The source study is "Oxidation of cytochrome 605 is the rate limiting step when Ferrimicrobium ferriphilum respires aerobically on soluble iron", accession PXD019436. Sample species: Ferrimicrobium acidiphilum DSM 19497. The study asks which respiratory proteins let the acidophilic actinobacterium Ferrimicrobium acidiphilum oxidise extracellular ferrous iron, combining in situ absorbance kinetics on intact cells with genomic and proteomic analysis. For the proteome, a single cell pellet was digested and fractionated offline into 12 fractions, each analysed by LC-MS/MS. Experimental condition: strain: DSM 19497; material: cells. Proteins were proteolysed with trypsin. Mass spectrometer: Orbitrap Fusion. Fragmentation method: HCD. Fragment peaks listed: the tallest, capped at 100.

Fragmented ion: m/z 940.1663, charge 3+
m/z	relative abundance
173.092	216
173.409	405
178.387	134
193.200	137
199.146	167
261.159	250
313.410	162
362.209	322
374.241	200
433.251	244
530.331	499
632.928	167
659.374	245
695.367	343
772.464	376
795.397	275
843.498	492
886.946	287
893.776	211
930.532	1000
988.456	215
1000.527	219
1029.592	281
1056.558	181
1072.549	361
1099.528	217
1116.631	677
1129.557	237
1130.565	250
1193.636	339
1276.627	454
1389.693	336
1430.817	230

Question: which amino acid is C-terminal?
K = lysine.

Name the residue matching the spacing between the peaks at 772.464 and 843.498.
The gap is 71.034, which matches alanine (A), residue mass 71.037.

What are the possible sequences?
VVYAPNLDQEFLAELSVSALEGVLNK
P(correct): 99%

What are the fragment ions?
261.159 → y2
374.241 → y3
530.331 → y5
659.374 → y6
772.464 → y7
843.498 → y8
930.532 → y9
1029.592 → y10
1116.631 → y11
1193.636 → y22²⁺
199.146 → b2
362.209 → b3
433.251 → b4
1000.527 → b9
1129.557 → b10
1276.627 → b11
1130.565 → b10 13C

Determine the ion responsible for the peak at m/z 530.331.
m/z 530.331 corresponds to y5, i.e. the last 5 residues (GVLNK), charge 1+.

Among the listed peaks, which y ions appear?
y2, y3, y5, y6, y7, y8, y9, y10, y11 and y22.